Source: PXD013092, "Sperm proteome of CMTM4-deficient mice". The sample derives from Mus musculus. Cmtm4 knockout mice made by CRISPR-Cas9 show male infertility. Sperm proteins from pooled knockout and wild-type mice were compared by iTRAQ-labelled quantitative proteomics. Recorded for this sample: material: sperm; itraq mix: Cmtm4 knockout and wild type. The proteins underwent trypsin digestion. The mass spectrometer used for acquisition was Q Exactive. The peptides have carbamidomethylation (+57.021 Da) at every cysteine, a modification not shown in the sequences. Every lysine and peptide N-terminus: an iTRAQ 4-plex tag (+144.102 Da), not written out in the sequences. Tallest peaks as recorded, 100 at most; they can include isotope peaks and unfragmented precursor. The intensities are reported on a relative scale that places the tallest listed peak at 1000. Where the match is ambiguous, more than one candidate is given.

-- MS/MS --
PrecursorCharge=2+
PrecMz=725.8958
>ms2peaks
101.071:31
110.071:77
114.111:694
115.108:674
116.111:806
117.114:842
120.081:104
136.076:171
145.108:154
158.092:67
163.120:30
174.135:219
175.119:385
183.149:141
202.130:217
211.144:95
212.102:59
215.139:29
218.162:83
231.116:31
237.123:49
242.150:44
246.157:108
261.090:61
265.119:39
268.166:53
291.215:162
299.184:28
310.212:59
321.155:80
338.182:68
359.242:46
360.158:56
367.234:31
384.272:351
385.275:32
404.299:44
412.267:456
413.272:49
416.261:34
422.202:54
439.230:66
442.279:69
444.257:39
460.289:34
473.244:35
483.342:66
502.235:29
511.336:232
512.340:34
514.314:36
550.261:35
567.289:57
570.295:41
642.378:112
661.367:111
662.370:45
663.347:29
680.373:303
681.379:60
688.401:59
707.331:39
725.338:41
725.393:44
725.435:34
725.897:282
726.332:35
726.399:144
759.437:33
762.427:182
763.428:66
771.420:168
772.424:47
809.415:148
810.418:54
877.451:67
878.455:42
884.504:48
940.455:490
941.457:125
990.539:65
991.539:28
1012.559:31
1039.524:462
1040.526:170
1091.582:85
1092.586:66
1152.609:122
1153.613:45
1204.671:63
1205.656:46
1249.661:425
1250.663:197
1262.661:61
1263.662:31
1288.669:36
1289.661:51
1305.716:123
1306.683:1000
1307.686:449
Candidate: GPIVMELQTYR [high]
Formula: C62[13C]3H107N16[15N]O18S
Error: -0.1 ppm
Backbone bonds with an ion: 10 of 10
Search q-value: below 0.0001
Stretches of unproven order: none
Fragment ions: 101.071 -> imm(Q), 114.111 -> reporter, 115.108 -> reporter, 116.111 -> reporter, 117.114 -> reporter, 136.076 -> imm(Y), 145.108 -> cleaved tag, 158.092 -> y1-NH3, 174.135 -> a1, 175.119 -> y1, 183.149 -> int(PI-CO), 202.130 -> b1, 211.144 -> int(PI), 231.116 -> int(VM), 237.123 -> int(TY-CO), 242.150 -> int(LQ), 261.090 -> int(ME), 265.119 -> int(TY), 299.184 -> b2, 310.212 -> int(PIV), 321.155 -> y2-NH3, 338.182 -> y2, 360.158 -> int(VME), 384.272 -> a3, 385.275 -> a3 isotope, 412.267 -> b3, 413.272 -> b3 isotope, 422.202 -> y3-NH3, 439.230 -> y3, 473.244 -> int(IVME), 483.342 -> a4, 502.235 -> int(MELQ), 511.336 -> b4, 512.340 -> b4 isotope, 550.261 -> y4-NH3, 567.289 -> y4, 570.295 -> int(PIVME), 642.378 -> b5, 663.347 -> y5-NH3, 680.373 -> y5, 681.379 -> y5 isotope, 725.897 -> parent++, 726.399 -> parent++ isotope, 771.420 -> b6, 772.424 -> b6 isotope, 809.415 -> y6, 810.418 -> y6 isotope, 884.504 -> b7, 940.455 -> y7, 941.457 -> y7 isotope, 1012.559 -> b8, 1039.524 -> y8, 1040.526 -> y8 isotope, 1152.609 -> y9, 1153.613 -> y9 isotope, 1249.661 -> y10, 1250.663 -> y10 isotope